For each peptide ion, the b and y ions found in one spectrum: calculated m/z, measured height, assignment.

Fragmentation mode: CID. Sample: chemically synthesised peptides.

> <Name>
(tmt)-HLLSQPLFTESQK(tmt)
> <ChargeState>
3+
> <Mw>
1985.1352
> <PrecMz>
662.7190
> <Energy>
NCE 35
M/Z	Abundance	annotation
252.671	10	y2++
296.187	20	y3++
297.202	20	b3++
360.708	30	y4++
367.229	30	b1+
376.276	649	y1+
404.748	130	b5++
411.232	60	y5++
453.274	130	b6++
480.313	50	b2+
484.766	120	y6++
504.334	410	y2+
509.816	539	b7++
541.308	20	y7++
583.350	839	b8++
589.835	360	y8++
591.366	999	y3+
593.397	110	b3+
633.874	310	b9++
680.429	70	b4+
697.380	90	y10++
698.395	629	b10++
720.409	290	y4+
741.911	400	b11++
805.941	460	b12++
808.488	460	b5+
810.464	40	y12++
821.457	509	y5+
905.541	20	b6+
968.525	200	y6+
1018.625	110	b7+
1081.609	20	y7+
1165.693	140	b8+
1178.662	40	y8+
1266.741	20	b9+

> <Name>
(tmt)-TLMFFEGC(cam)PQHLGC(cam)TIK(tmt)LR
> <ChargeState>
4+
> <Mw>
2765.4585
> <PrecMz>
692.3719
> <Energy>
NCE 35
M/Z	Abundance	annotation
331.218	10	b1+
442.934	50	y9+++
444.302	30	b2+
510.315	20	y6++
517.971	260	y11+++
538.826	150	y7++
571.315	60	y12+++
575.342	140	b3+
590.322	120	y13+++
595.368	190	y8++
633.336	40	y14+++
645.461	20	y3+
663.898	370	y9++
682.359	50	y15+++
722.411	290	b4+
727.927	60	y10++
731.382	30	y16+++
758.545	40	y4+
775.062	30	y17+++
776.453	999	y11++
789.376	40	b11++
827.095	20	b17+++
845.918	40	b12++
856.469	60	y12++
859.593	20	y5+
864.790	50	b18+++
869.479	130	b5+
884.979	240	y13++
949.501	90	y14++
998.522	110	b6+
1023.035	30	y15++
1055.543	70	b7+
1076.645	30	y7+
1189.729	20	y8+
1215.574	60	b8+

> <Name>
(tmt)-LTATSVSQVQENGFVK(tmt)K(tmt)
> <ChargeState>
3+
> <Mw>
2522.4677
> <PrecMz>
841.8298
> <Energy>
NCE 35
M/Z	Abundance	annotation
343.254	272	b1+
367.270	73	y2++
376.276	400	y1+
416.805	73	y3++
444.302	127	b2+
490.339	127	y4++
515.339	145	b3+
518.850	400	y5++
575.871	708	y6++
616.387	327	b4+
640.392	291	y7++
703.419	254	b5+
704.422	563	y8++
733.534	363	y2+
753.956	418	y9++
802.487	454	b6+
817.985	400	y10++
861.501	418	y11++
889.519	218	b7+
911.035	36	y12++
954.551	418	y13++
979.670	91	y4+
1005.075	381	y14++
1017.578	254	b8+
1036.692	291	y5+
1040.594	309	y15++
1074.607	418	b16++
1091.118	999	y16++
1116.646	381	b9+
1150.735	309	y6+
1244.705	164	b10+
1279.777	200	y7+
1373.747	164	b11+
1407.836	182	y8+
1487.790	36	b12+
1506.904	91	y9+
1544.812	18	b13+
1691.880	36	b14+
1721.995	54	y11+
1790.949	36	b15+

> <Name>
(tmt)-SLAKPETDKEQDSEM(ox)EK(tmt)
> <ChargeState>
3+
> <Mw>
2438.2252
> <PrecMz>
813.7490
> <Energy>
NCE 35
M/Z	Abundance	annotation
376.276	20	y1+
501.323	20	b3+
664.867	20	b10++
728.896	10	b11++
781.396	70	y4+
786.409	170	b12++
792.867	999	y11++
857.388	10	y12++
868.428	20	y5+
956.561	10	b7+
969.962	30	y14++
1032.486	10	b16++
1111.514	20	y7+

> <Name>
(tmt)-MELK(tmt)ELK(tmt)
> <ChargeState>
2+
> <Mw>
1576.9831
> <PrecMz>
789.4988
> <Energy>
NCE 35
M/Z	Abundance	annotation
361.211	190	b1+
376.276	509	y1+
480.801	70	b4++
488.334	110	y4++
489.360	719	y2+
490.253	599	b2+
544.876	969	y5++
601.865	230	b6++
603.337	190	b3+
609.397	380	y6++
618.402	400	y3+
960.595	440	b4+
975.660	390	y4+
1088.744	500	y5+
1089.638	999	b5+
1202.722	470	b6+
1217.787	340	y6+

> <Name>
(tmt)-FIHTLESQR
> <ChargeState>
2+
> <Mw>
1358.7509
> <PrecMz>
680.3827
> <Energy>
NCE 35
M/Z	Abundance	annotation
303.178	230	y2+
364.718	77	b4++
377.239	768	b1+
390.210	768	y3+
485.782	230	b6++
490.323	692	b2+
519.252	77	y4+
529.298	154	b7++
593.327	230	b8++
627.382	538	b3+
632.336	230	y5+
728.429	154	b4+
733.384	461	y6+
841.513	154	b5+
870.443	999	y7+
970.556	768	b6+
983.527	615	y8+
1057.588	77	b7+
1185.646	230	b8+

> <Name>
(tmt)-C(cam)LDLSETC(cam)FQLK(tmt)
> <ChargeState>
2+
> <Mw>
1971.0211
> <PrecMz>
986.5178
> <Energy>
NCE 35
M/Z	Abundance	annotation
376.276	340	y1+
390.201	120	b1+
489.360	240	y2+
503.285	70	b2+
513.286	20	y6++
577.807	10	y7++
617.418	130	y3+
618.312	999	b3+
621.323	20	y8++
731.396	190	b4+
735.379	20	y10++
764.487	180	y4+
791.921	20	y11++
818.428	210	b5+
924.517	210	y5+
947.471	320	b6+
1025.565	320	y6+
1048.518	110	b7+
1154.608	160	y7+
1208.549	100	b8+
1241.640	350	y8+
1354.724	629	y9+
1355.617	420	b9+
1469.751	130	y10+
1483.676	200	b10+
1582.835	100	y11+
1596.760	130	b11+

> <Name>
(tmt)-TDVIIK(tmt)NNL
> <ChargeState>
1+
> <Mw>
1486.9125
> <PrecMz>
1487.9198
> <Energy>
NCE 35
M/Z	Abundance	annotation
446.245	140	b2+
545.313	160	b3+
658.397	340	b4+
717.446	390	y4+
771.481	340	b5+
830.530	360	y5+
943.614	170	y6+
1042.682	619	y7+
1128.739	999	b6+
1157.709	210	y8+
1242.782	719	b7+
1356.825	839	b8+

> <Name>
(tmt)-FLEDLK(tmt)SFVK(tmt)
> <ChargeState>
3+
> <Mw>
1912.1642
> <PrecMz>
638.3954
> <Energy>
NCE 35
M/Z	Abundance	annotation
376.276	170	y1+
377.239	100	b1+
475.344	80	y2+
490.323	60	b2+
533.855	90	y5++
590.397	999	y6++
602.871	220	b6++
619.365	719	b3+
622.413	100	y3+
646.387	40	b7++
647.910	110	y7++
709.445	140	y4+
712.432	100	y8++
719.921	140	b8++
734.392	609	b4+
769.455	290	b9++
847.476	30	b5+

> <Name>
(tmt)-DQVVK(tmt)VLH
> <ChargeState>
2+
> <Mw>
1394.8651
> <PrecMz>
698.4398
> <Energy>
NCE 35
M/Z	Abundance	annotation
269.161	10	y2+
345.197	160	b1+
473.256	60	b2+
514.829	260	b5++
526.345	30	y7++
564.363	509	b6++
572.324	100	b3+
620.905	999	b7++
671.393	330	b4+
725.487	60	y4+
824.556	110	y5+
923.624	70	y6+
1028.651	50	b5+
1051.682	80	y7+
1127.719	70	b6+
1240.803	200	b7+